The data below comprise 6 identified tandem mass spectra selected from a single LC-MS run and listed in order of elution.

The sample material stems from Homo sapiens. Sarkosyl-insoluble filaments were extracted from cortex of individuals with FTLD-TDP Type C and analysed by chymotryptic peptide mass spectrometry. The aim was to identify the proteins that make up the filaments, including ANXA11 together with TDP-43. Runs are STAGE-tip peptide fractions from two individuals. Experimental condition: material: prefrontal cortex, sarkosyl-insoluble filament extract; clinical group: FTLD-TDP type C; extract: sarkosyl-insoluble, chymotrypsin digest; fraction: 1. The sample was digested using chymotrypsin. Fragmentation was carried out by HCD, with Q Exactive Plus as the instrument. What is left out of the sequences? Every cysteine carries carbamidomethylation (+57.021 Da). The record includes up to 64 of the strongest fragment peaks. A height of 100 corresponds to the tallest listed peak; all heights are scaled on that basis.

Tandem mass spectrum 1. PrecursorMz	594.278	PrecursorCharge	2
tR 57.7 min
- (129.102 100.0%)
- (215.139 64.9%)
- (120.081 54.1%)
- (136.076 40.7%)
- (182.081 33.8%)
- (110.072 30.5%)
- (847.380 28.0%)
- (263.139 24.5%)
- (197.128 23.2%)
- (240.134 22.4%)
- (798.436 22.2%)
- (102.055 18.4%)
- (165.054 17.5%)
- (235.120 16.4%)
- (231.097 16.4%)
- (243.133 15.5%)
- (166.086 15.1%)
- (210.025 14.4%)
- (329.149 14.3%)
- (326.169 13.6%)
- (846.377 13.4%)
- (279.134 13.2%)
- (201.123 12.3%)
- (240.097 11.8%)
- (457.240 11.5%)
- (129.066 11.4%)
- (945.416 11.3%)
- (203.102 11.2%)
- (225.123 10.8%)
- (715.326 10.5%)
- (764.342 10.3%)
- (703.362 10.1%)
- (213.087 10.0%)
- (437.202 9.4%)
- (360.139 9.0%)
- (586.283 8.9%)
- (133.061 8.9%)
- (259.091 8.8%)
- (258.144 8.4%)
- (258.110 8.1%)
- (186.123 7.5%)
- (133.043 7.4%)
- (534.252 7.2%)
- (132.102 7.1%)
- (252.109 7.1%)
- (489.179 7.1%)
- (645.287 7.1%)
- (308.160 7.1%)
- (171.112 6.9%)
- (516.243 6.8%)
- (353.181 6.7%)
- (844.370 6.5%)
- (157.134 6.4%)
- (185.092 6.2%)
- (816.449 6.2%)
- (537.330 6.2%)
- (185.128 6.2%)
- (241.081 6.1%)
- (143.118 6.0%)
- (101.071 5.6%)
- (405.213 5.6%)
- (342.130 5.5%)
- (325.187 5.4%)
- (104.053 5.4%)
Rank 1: ELTEEEKFY (confidence 0.99)
Peak annotations: 102.055 = a1+; 120.081 = imm. F; 136.076 = imm. Y; 182.081 = y1+; 215.139 = a2+; 225.123 = b2-H2O+; 243.133 = b2+; 326.169 = b3-H2O+; 329.149 = y2+; 342.130 = internal TEE-H2O; 360.139 = internal TEE; 405.213 = internal EKF; 457.240 = y3+; 489.179 = internal TEEE; 534.252 = internal EEKF; 586.283 = y4+; 715.326 = y5+; 844.370 = y6+; 945.416 = y7+

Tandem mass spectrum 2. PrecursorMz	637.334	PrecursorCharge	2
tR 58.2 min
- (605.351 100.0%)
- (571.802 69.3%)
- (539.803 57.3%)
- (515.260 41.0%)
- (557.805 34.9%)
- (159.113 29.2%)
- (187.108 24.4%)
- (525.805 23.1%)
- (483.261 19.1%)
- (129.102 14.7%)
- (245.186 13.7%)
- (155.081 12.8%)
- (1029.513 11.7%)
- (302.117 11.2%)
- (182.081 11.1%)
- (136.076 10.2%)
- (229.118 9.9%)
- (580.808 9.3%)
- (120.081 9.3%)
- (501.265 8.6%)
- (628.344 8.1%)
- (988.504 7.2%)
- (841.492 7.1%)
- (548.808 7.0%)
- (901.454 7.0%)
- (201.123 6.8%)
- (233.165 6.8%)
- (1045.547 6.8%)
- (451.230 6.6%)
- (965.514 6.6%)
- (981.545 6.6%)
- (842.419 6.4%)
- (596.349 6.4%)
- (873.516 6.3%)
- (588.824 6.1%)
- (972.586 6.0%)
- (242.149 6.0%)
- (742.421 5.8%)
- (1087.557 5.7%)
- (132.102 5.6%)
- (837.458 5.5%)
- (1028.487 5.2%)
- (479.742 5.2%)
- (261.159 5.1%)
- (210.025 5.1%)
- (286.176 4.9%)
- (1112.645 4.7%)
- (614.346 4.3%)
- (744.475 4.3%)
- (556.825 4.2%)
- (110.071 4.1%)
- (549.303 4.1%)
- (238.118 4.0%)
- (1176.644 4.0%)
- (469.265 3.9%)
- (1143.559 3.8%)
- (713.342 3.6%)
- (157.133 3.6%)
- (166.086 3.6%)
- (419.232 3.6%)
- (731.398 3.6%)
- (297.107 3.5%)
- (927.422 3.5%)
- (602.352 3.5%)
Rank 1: SVVEQEKLDNL (confidence 0.90)
Peak annotations: 132.102 = y1+; 159.113 = a2+; 187.108 = b2+; 229.118 = y2-NH3+; 286.176 = b3+; 602.352 = y5+; 731.398 = y6+; 842.419 = y7-NH3+; 988.504 = y8+; 1087.557 = y9+

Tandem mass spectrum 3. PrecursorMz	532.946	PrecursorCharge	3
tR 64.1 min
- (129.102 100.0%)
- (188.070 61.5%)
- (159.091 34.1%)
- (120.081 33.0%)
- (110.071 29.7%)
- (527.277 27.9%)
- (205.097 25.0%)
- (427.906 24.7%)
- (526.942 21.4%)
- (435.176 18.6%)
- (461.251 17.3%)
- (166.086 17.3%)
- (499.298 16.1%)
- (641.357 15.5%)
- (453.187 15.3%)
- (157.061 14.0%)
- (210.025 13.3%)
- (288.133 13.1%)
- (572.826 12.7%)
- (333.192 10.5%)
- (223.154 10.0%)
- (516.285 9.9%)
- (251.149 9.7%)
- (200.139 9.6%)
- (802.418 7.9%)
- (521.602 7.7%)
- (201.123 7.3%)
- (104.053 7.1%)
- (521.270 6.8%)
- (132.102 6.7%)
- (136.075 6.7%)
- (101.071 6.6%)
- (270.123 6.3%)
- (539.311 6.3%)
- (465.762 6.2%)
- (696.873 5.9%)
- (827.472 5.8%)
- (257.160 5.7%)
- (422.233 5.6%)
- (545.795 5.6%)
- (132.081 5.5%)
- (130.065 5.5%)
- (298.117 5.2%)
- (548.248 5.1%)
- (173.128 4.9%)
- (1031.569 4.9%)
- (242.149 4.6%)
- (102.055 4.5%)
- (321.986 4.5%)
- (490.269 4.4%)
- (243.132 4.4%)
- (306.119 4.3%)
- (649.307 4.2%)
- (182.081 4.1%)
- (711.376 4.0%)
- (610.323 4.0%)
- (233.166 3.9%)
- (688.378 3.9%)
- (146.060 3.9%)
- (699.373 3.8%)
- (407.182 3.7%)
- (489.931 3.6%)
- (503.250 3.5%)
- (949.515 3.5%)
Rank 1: EWHITKGGNIGAKW (confidence 0.99)
Peak annotations: 102.055 = a1+; 110.071 = imm. H; 159.091 = imm. W; 205.097 = y1+; 242.149 = internal IGA; 257.160 = internal GAK; 288.133 = a2+; 298.117 = b2-H2O+; 333.192 = y2+; 427.906 = y12+++; 435.176 = b3-H2O+; 453.187 = b3+; 461.251 = y4+; 465.762 = y9++; 489.931 = y13+++; 490.269 = y13+++ iso1; 503.250 = b9-H2O++; 516.285 = y10++; 526.942 = parent-H2O+++; 527.277 = parent-NH3+++; 572.826 = y11++; 641.357 = y12++; 649.307 = b5-H2O+; 688.378 = y6+; 696.873 = b13++; 802.418 = y8+; 1031.569 = y10+

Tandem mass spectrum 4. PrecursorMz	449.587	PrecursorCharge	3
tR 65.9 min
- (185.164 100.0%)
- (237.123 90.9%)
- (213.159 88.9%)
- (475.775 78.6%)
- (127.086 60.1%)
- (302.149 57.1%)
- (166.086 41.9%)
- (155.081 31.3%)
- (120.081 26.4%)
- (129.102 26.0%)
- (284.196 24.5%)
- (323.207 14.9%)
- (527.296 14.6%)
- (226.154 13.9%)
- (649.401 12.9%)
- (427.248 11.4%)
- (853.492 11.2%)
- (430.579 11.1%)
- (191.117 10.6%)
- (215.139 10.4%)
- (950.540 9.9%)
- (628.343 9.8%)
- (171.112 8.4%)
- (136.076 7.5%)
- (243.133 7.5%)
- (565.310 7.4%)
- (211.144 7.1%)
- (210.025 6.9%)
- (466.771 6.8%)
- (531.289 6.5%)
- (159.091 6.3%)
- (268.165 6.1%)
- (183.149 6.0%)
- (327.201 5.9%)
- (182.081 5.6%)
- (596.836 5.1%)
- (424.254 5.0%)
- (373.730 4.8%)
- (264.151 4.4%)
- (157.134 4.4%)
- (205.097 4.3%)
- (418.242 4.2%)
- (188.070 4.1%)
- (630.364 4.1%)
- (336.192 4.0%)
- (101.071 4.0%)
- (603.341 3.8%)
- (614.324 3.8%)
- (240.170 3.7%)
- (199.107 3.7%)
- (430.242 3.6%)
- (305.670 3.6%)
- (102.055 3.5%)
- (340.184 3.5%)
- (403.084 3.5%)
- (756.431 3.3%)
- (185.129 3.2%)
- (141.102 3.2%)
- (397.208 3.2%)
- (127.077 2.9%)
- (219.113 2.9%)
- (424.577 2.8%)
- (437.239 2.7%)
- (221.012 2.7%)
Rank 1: GPLEPPKTPKPW (confidence 0.99)
Peak annotations: 102.055 = imm. E; 127.086 = a2+; 155.081 = b2+; 159.091 = imm. W; 205.097 = y1+; 240.170 = a3+; 264.151 = y4++; 268.165 = b3+; 302.149 = y2+; 305.670 = y5-H2O++; 323.207 = internal PPK; 327.201 = internal PKT; 340.184 = internal PLE; 397.208 = b4+; 418.242 = y7-H2O++; 424.254 = internal PPKT; 427.248 = y7++; 430.242 = y3+; 430.579 = y11+++; 437.239 = internal PLEP; 466.771 = y8-H2O++; 475.775 = y8++; 527.296 = y4+; 531.289 = y9-H2O++; 596.836 = y10++; 628.343 = y5+; 649.401 = internal PPKTPK; 756.431 = y6+; 853.492 = y7+; 950.540 = y8+

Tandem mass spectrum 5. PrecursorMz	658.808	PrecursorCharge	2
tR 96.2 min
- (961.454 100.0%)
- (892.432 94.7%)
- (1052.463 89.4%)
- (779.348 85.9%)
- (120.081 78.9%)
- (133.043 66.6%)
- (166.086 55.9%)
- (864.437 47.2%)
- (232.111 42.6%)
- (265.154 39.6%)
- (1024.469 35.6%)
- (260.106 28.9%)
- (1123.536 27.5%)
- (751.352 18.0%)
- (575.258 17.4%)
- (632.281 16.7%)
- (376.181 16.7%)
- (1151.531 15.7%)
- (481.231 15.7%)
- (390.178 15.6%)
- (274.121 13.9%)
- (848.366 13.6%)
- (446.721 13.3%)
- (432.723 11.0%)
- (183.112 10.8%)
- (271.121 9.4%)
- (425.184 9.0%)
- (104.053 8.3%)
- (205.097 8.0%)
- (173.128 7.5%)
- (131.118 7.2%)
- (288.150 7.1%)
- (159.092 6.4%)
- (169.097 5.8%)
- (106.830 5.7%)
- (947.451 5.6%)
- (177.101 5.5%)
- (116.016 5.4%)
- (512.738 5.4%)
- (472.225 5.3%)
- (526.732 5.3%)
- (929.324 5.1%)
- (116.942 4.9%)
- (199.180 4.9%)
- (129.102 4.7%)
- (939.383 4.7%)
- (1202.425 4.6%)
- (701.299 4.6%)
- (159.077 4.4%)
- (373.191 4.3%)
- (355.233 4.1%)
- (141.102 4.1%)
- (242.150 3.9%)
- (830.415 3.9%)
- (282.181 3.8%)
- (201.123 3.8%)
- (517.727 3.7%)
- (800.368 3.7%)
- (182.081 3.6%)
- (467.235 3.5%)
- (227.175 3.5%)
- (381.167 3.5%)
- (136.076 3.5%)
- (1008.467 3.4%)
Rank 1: MRTGEGFLCVF (confidence 0.99)
Peak annotations: 104.053 = imm. M; 120.081 = imm. F; 133.043 = imm. C(cam); 159.077 = internal TG; 166.086 = y1+; 177.101 = internal GF-CO; 205.097 = internal GF; 232.111 = internal CV-CO; 260.106 = internal CV; 265.154 = y2+; 271.121 = b2-NH3+; 274.121 = internal LC; 288.150 = b2+; 373.191 = internal LCV; 390.178 = b7++; 425.184 = y3+; 446.721 = b8++; 517.727 = b9-H2O++; 526.732 = b9++; 575.258 = b5+; 632.281 = b6+; 751.352 = a7+; 779.348 = b7+; 864.437 = a8+; 892.432 = b8+; 1024.469 = a9+; 1052.463 = b9+; 1123.536 = a10+; 1151.531 = b10+

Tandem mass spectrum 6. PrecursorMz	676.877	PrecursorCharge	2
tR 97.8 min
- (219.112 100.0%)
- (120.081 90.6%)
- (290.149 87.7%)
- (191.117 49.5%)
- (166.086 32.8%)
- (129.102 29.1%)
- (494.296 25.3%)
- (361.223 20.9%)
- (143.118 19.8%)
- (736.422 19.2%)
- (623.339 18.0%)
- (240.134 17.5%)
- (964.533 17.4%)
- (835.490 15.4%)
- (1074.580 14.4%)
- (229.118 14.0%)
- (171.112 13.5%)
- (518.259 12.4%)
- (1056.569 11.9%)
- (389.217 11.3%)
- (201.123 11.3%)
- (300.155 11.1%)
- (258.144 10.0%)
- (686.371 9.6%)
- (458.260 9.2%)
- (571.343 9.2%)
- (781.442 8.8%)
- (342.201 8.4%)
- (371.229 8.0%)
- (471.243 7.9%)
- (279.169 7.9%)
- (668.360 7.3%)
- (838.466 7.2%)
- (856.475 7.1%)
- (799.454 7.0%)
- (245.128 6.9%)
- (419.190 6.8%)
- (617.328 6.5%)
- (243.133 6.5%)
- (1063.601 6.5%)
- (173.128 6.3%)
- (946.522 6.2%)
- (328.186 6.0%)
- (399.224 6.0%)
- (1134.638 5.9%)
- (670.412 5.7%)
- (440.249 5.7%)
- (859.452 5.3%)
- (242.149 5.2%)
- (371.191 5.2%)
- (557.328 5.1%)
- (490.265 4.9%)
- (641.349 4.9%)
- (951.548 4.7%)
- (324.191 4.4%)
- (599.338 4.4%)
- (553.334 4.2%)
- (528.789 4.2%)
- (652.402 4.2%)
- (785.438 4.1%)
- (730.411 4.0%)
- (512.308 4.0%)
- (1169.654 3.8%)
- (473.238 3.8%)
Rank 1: FAAVEVLEKSLF (confidence 0.99)
Peak annotations: 120.081 = imm. F; 143.118 = internal AV-CO; 166.086 = y1+; 171.112 = internal AV; 173.128 = internal SL-CO; 191.117 = a2+; 201.123 = internal SL; 219.112 = b2+; 229.118 = internal VE; 240.134 = internal EK-H2O; 242.149 = internal AAV; 243.133 = internal LE; 258.144 = internal EK; 279.169 = y2+; 290.149 = b3+; 300.155 = internal AVE; 324.191 = internal EVL-H2O; 328.186 = internal VEV; 342.201 = internal EVL; 361.223 = a4+; 371.191 = internal AAVE; 371.229 = internal LEK; 389.217 = b4+; 399.224 = internal AVEV; 458.260 = internal LEKS; 471.243 = internal EVLE; 490.265 = a5+; 494.296 = y4+; 518.259 = b5+; 528.789 = b10-H2O++; 617.328 = b6+; 623.339 = y5+; 668.360 = parent-NH3++; 730.411 = b7+; 736.422 = y6+; 835.490 = y7+; 859.452 = b8+; 946.522 = y8-H2O+; 964.533 = y8+; 1056.569 = b10-H2O+; 1063.601 = y9+; 1074.580 = b10+; 1134.638 = y10+; 1169.654 = b11-H2O+